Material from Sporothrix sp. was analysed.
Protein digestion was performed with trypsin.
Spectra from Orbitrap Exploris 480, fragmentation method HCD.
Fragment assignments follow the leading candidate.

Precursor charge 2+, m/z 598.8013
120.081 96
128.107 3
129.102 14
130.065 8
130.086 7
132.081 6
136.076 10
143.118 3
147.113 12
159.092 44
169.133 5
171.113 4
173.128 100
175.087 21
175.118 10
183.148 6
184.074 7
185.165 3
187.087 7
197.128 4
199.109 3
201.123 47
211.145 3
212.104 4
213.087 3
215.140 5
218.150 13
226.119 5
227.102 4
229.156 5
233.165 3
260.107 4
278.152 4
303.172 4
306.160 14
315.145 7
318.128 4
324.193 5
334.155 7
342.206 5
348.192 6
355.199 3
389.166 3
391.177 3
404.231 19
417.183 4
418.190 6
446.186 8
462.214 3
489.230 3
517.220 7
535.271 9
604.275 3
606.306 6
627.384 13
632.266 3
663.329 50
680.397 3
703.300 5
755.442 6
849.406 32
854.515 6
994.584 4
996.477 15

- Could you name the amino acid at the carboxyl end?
  That is lysine (K).

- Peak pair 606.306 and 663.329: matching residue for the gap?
  The separation is 57.023, consistent with glycine (G) at residue mass 57.021.

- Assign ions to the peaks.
  147.113  y1 +K
218.150  y2 +A
404.231  y3 +W
535.271  y4 +M
606.306  y5 +A
663.329  y6 +G
849.406  y7 +W
996.477  y8 +F
201.123  b2 +SL
348.192  b3 +F
129.102  y1-H2O
130.086  y1-NH3
173.128  a2
260.107  internal GAM
306.160  internal FW-CO
315.145  internal WGA
318.128  internal MW
334.155  internal FW
389.166  internal AMW
391.177  internal FWG
446.186  internal WGAM
462.214  internal FWGA
120.081  imm. F
159.092  imm. W

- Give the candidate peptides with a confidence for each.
  SLFWGAMWAK
Confidence: almost certain

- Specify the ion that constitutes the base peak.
  For m/z 173.128, the assignment is a2: the first 2 residues (SL), charge 1+, minus CO.